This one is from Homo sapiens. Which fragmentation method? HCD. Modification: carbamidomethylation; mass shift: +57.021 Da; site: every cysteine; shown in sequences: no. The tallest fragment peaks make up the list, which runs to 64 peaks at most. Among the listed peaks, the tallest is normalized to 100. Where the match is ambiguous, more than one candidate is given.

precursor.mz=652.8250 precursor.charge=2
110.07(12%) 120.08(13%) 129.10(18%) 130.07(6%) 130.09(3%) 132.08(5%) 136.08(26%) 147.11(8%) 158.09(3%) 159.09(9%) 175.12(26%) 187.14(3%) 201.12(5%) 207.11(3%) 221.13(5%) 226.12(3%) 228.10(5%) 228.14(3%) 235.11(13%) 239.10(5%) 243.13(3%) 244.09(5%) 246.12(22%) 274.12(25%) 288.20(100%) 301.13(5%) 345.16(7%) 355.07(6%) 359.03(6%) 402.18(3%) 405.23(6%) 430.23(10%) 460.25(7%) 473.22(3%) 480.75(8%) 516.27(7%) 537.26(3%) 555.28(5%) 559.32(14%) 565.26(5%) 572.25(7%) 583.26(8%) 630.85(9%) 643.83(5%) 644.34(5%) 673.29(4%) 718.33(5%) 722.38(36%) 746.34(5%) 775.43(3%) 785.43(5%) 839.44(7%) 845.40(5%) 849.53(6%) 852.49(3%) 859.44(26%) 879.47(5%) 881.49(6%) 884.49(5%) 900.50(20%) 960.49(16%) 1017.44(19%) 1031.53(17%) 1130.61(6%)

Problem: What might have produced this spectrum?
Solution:
#1 SWATHYVGDLR | 0.99

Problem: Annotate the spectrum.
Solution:
110.07	immonium H
136.08	immonium Y
158.09	y1-NH3
159.09	immonium W
175.12	y1
246.12	a2
274.12	b2
288.20	y2
301.13	internal-HY
345.16	b3
430.23	y7 2+
460.25	y4
473.22	internal-ATHY
480.75	y8 2+
516.27	y9 2+
559.32	y5
565.26	b5-H2O
583.26	b5
718.33	a6
722.38	y6
746.34	b6
845.40	b7
859.44	y7
960.49	y8
1017.44	b9
1031.53	y9

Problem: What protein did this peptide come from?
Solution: FAD-dependent oxidoreductase domain-containing protein 2 (FOXRED2, Q8IWF2), residues 250 to 260.

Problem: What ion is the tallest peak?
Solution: m/z 288.20 is assigned as y2, that is, the last 2 residues (LR), charge 1+.

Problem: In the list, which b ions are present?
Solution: b2, b3, b5, b6, b7 and b9.

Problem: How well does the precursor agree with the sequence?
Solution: The error is +3.5 ppm, given a calculated m/z of 652.8227.